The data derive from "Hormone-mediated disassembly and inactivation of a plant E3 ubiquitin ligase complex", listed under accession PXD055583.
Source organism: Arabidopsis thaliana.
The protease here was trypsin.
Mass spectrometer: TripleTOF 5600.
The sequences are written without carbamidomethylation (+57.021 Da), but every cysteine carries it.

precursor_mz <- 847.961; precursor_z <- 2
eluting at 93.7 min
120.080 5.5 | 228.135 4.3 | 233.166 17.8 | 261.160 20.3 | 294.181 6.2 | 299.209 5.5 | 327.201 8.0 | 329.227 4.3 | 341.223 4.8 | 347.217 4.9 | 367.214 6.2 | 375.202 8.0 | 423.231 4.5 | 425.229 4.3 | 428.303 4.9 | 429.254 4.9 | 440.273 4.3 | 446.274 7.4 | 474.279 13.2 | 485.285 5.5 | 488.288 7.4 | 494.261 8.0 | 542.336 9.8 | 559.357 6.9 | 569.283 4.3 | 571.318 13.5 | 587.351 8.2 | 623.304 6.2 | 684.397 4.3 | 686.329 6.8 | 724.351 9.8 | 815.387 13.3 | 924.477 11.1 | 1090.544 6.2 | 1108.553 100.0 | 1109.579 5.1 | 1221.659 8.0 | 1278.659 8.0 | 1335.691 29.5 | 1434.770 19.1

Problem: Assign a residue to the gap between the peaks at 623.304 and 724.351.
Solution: A gap of 101.047 fits threonine (T), residue mass 101.048.

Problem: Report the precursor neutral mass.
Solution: With 1.00728 as the proton mass, (m/z − 1.00728) × 2 = 1693.907 Da.

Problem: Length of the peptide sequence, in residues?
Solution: It contains 16 residues.

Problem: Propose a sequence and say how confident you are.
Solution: IFVGGLPSSITEAEFK, 99%

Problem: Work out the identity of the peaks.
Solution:
* 294.181 = y2
* 423.231 = y3
* 494.261 = y4
* 623.304 = y5
* 724.351 = y6
* 924.477 = y8
* 1108.553 = y10
* 1221.659 = y11
* 1278.659 = y12
* 1335.691 = y13
* 1434.770 = y14
* 261.160 = b2
* 474.279 = b5
* 587.351 = b6
* 684.397 = b7
* 1090.544 = y10-H2O
* 233.166 = a2
* 446.274 = a5
* 559.357 = a6
* 228.135 = GGL internal
* 327.201 = VGGL internal
* 120.080 = immonium F

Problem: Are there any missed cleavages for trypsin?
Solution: No missed cleavages.

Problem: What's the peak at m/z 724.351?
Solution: Ion: y6. m/z: 724.351. Corresponds to the last 6 residues (TEAEFK), charge 1+.

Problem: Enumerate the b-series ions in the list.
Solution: b2, b5, b6 and b7.

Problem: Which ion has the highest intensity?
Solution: m/z 1108.553 is y10: the last 10 residues (PSSITEAEFK), charge 1+.